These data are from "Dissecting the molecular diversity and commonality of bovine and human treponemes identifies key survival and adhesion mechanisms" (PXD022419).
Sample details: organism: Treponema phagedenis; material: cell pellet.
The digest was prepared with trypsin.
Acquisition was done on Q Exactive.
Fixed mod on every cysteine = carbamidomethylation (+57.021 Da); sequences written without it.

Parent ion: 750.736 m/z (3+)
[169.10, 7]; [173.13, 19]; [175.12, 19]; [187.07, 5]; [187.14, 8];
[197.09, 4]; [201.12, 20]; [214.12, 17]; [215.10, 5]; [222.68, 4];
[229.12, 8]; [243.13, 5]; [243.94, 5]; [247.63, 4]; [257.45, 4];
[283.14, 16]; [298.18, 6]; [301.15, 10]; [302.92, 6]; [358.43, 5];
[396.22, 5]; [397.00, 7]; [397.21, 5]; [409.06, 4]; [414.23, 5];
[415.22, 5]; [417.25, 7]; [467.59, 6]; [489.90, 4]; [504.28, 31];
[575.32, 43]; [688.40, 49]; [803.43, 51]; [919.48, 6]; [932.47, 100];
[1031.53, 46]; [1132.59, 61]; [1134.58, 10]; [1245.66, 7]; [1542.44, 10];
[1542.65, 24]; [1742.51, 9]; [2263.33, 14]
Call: VNSIVDLYTLTVEDLASIER - 0.99
Modifications: none
Bonds covered: 13 of 19
From protein: DNA ligase (ligA, A0A0B7GSA1)
Precursor neutral mass: 2249.186 Da
Stretches of unproven order: V1-N2, V5-T9, I18-E19
Peaks accounted for: 175.12: y_1, 417.25: y_3, 504.28: y_4, 575.32: y_5, 688.40: y_6, 803.43: y_7, 932.47: y_8, 1031.53: y_9, 1132.59: y_10, 1245.66: y_11, 214.12: b_2, 301.15: b_3, 414.23: b_4, 197.09: b_2-NH3, 283.14: b_3-H2O, 396.22: b_4-H2O, 397.21: b_4-NH3, 173.13: internal SI-CO, 201.12: internal SI, 215.10: internal VD, 229.12: internal DL, 243.13: internal IE, 415.22: internal SIVD